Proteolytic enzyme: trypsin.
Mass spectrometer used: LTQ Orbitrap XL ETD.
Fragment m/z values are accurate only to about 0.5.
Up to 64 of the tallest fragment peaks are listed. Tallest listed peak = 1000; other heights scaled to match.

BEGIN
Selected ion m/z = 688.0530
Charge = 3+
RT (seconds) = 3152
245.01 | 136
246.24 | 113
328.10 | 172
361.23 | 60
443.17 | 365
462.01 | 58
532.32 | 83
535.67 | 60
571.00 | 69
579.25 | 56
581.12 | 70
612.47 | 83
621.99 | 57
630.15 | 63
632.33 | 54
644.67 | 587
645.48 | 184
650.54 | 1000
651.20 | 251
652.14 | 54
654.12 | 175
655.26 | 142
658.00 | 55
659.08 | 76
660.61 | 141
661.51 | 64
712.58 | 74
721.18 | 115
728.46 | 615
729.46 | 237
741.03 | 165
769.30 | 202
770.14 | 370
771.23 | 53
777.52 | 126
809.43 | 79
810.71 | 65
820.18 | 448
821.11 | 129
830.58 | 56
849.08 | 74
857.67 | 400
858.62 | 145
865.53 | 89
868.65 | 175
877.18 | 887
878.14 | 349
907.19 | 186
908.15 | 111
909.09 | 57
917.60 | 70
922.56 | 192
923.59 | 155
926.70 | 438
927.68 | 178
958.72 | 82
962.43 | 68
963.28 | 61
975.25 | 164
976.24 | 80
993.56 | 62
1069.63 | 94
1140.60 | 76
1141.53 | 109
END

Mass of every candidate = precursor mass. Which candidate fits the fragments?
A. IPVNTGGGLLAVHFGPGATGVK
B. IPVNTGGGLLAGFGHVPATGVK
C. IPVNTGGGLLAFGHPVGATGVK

It's C: IPVNTGGGLLAFGHPVGATGVK. Matched b and y ions per candidate: 18 for A, 18 for B and 21 for C.

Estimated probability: 99%
Assigned peaks:
532.32: y(6)
650.54: y(21)³⁺
712.58: y(15)²⁺
728.46: y(8)
729.46: y(8) M+1
741.03: y(16)²⁺
769.30: y(17)²⁺
809.43: b(9)
820.18: y(18)²⁺
865.53: y(9)
877.18: y(19)²⁺
917.60: y(20)-H2O²⁺
922.56: y(10) or b(10)
926.70: y(20)²⁺
958.72: b(21)²⁺
975.25: y(21)²⁺
993.56: b(11)
1069.63: y(11)